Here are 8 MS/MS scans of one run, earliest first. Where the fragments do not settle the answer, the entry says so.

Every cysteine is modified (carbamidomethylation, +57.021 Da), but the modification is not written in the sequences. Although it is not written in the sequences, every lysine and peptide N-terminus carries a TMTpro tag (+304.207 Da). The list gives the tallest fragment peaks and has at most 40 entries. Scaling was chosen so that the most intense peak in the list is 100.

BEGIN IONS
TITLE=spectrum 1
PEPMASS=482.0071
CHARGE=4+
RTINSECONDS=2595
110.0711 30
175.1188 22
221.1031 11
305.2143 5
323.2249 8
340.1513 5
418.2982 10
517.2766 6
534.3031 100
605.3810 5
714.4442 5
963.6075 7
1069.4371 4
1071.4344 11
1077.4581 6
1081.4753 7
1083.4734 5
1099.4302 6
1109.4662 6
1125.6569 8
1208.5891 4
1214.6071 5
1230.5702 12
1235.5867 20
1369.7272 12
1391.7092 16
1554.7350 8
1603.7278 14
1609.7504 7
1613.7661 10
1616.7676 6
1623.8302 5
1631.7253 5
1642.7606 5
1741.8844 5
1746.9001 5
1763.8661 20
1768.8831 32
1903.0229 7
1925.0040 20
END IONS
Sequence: CLKDEDPYVR + a sodium ion in place of a proton (+21.982 Da) (site open), tentative, 40%; none of these, tentative, 60%
Observed mass: 1923.999 Da
Fragment assignments: 534.3031 y4, 175.1188 y1, 1925.0040 prec, 1391.7092 b6, 1125.6569 b4, 517.2766 y4-NH3, 305.2143 tag ion

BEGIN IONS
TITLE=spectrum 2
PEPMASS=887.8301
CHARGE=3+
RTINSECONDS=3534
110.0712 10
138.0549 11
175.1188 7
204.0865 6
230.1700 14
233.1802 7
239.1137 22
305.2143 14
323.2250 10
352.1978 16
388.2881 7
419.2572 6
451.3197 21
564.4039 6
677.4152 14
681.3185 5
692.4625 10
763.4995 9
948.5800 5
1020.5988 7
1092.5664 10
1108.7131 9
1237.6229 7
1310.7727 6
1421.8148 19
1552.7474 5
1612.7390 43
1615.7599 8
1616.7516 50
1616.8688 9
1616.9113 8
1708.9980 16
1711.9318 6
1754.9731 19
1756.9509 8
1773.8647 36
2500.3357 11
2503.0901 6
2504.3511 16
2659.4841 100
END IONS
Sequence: NLTSSSLN(+0.98)DISDKPEK, fair, 75%; none of these, speculative, 25%
Observed mass: 2660.468 Da
Fragment assignments: 451.3197 y1, 677.4152 y3, 305.2143 tag ion, 1237.6229 b9, 419.2572 b1

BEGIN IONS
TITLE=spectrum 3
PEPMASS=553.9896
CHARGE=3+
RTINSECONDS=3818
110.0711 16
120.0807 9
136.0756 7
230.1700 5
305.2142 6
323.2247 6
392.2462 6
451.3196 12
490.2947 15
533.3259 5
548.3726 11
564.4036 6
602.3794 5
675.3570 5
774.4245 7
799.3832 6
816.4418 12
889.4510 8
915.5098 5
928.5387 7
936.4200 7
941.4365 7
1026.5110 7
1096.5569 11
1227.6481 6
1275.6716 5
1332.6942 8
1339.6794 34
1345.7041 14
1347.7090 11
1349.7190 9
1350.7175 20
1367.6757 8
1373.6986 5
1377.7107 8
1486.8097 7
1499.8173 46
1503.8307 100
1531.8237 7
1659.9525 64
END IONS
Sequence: QAVEGLGDLK + a sodium ion in place of a proton (+21.982 Da) (site open), speculative, 35%; none of these, fair, 65%
Observed mass: 1658.947 Da
Fragment assignments: 1659.9525 prec, 451.3196 y1, 1096.5569 b8, 928.5387 y6, 305.2142 tag ion, 564.4036 y2

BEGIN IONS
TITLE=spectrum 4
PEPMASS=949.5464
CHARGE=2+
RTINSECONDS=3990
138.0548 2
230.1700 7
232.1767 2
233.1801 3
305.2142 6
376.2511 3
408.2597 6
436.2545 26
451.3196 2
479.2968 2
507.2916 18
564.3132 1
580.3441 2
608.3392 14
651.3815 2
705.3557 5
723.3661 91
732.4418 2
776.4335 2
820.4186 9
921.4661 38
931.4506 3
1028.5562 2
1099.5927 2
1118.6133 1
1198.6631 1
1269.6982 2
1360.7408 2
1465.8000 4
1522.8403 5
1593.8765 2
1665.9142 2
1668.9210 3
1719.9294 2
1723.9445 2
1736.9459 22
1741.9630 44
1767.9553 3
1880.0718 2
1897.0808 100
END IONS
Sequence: AGPVAVAPELESK, carrying a sodium ion in place of a proton (+21.982 Da) at an undetermined site, tentative, 40%; none of these, tentative, 60%
Observed mass: 1897.078 Da
Fragment assignments: 305.2142 tag ion, 1522.8403 y12, 376.2511 b1, 1360.7408 b11, 1269.6982 y9, 1028.5562 y6, 1099.5927 y7, 451.3196 y1, 1118.6133 b9, 1198.6631 y8

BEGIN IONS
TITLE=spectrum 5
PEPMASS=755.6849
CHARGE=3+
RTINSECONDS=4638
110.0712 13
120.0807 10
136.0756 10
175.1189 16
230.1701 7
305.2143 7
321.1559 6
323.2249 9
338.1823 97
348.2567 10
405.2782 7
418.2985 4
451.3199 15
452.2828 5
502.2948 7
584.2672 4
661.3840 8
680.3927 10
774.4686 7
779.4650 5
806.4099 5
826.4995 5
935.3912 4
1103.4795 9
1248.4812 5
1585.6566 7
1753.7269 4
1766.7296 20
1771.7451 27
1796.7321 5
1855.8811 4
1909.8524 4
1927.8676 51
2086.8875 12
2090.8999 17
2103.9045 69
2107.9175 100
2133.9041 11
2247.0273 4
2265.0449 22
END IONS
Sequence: FVEVMSEYNATQSDYR with a sodium ion in place of a proton (+21.982 Da) (unlocalised), tentative, 40%; none of these, tentative, 60%
Observed mass: 2264.033 Da
Fragment assignments: 338.1823 y2, 1927.8676 b14, 2265.0449 prec, 175.1189 y1, 680.3927 b3, 120.0807 Imm-F, 136.0756 Imm-Y, 305.2143 tag ion, 1585.6566 y13, 321.1559 y2-NH3, 779.4650 b4, 452.2828 b1, 1796.7321 y15-NH3, 1909.8524 b14-H2O

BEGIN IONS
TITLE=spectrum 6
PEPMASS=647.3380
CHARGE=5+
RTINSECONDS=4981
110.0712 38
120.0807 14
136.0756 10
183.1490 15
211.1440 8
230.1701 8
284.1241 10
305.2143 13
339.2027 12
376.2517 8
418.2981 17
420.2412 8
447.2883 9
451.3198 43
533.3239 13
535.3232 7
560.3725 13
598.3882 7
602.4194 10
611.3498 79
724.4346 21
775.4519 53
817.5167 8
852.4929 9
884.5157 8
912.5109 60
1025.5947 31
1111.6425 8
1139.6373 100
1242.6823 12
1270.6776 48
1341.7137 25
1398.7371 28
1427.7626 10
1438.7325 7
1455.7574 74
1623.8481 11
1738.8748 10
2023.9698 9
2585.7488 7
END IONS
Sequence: DIIEHLNMAGGPADTSDPLQQICK via the M+1 peak, firm, 98%
Mods: only the fixed ones | Theoretical neutral mass: 3230.6561 Da | Protein's organism: Rattus norvegicus | Observed mass: 3231.654 Da (M+1 peak)
Fragment assignments: 1139.6373 b7, 611.3498 y2, 1455.7574 b11, 912.5109 b5, 775.4519 b4, 1270.6776 b8, 451.3198 y1, 110.0712 Imm-H, 1025.5947 b6, 1398.7371 b10, 1341.7137 b9, 724.4346 y3, 183.1490 int PL-CO, 533.3239 b2, 305.2143 tag ion, 339.2027 int PLQ, 1242.6823 a8, 1623.8481 b13, 284.1241 int PAD, 1427.7626 a11, 1738.8748 b14, 2023.9698 b17-H2O, 852.4929 y4, 420.2412 b1, 1111.6425 a7, 884.5157 a5, 211.1440 int PL, 1438.7325 b11-NH3

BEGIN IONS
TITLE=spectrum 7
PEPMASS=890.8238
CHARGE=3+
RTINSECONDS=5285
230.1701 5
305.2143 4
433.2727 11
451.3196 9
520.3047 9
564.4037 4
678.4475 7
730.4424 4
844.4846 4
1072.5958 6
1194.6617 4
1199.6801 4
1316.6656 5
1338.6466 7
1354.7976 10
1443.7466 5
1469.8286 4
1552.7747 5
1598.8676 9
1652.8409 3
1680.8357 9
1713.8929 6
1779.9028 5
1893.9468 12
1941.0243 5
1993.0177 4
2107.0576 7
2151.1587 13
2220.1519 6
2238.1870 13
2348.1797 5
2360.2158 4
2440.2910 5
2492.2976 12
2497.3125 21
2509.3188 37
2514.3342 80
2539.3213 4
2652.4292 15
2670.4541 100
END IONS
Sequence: QSPINIDEDLTQVNVNLK plus a sodium ion in place of a proton (+21.982 Da), site not determined, good, 90%
Protein's organism: Rattus norvegicus | Observed mass: 2669.450 Da
Fragment assignments: 2670.4541 prec, 2151.1587 y16, 2238.1870 y17, 1893.9468 b14, 433.2727 b1, 1598.8676 y11, 520.3047 b2, 1680.8357 b12, 451.3196 y1, 2107.0576 b16, 678.4475 y3, 1338.6466 b9, 2220.1519 b17, 1072.5958 b7, 1713.8929 y12, 1941.0243 y14, 1552.7747 b11, 1779.9028 b13, 730.4424 b4, 564.4037 y2, 844.4846 b5, 1469.8286 y10, 305.2143 tag ion, 1993.0177 b15, 1652.8409 a12

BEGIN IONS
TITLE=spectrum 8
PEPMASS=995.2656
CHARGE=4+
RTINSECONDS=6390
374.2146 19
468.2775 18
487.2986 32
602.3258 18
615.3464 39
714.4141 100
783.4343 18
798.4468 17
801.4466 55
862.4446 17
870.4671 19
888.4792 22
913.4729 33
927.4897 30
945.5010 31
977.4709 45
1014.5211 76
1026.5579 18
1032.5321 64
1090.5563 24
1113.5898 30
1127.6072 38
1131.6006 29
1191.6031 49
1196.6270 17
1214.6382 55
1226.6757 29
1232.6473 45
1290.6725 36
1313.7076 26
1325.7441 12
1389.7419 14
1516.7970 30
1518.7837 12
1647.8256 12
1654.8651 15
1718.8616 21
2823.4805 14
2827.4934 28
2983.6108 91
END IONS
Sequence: YFVSSGSVTVNADSSVQLLAEEVVTLDM(+15.99)LDLGAAR via the M+1 peak, firm, 99%
Mods: oxidation on M28 | Theoretical neutral mass: 3976.0312 Da | Observed mass: 3977.033 Da (M+1 peak)
Fragment assignments: 714.4141 b3, 1014.5211 b7-H2O, 1032.5321 b7, 1214.6382 b9-H2O, 801.4466 b4, 1191.6031 y11, 977.4709 y9, 1232.6473 b9, 615.3464 b2, 1127.6072 y11-CH4SO, 1290.6725 y12, 913.4729 y9-CH4SO, 487.2986 y5, 945.5010 b6, 1516.7970 b12, 1113.5898 b8-H2O, 927.4897 b6-H2O, 1131.6006 b8, 1226.6757 y12-CH4SO, 1313.7076 b10-H2O, 1090.5563 y10, 888.4792 b5, 1718.8616 b14, 870.4671 b5-H2O, 374.2146 y4, 783.4343 b4-H2O, 1026.5579 y10-CH4SO, 468.2775 b1, 602.3258 y6, 862.4446 y8, 798.4468 y8-CH4SO, 1654.8651 y16-CH4SO, 1389.7419 y13, 1518.7837 y14, 1325.7441 y13-CH4SO, 1647.8256 y15

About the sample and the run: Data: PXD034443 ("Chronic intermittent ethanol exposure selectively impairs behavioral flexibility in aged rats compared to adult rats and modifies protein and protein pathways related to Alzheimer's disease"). The sample analysed here came from Rattus norvegicus. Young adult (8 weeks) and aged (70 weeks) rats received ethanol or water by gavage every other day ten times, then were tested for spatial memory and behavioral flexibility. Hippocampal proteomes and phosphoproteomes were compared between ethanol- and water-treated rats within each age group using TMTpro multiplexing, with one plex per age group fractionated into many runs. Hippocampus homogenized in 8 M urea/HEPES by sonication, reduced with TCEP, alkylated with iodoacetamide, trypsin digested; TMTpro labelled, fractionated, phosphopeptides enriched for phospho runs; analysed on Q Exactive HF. Sample details: material: hippocampus; time: young adult (8 weeks old at start); tmt mix: ethanol gavage and water gavage rats; fraction: 24. For digestion, trypsin was used. These spectra were measured on Q Exactive HF.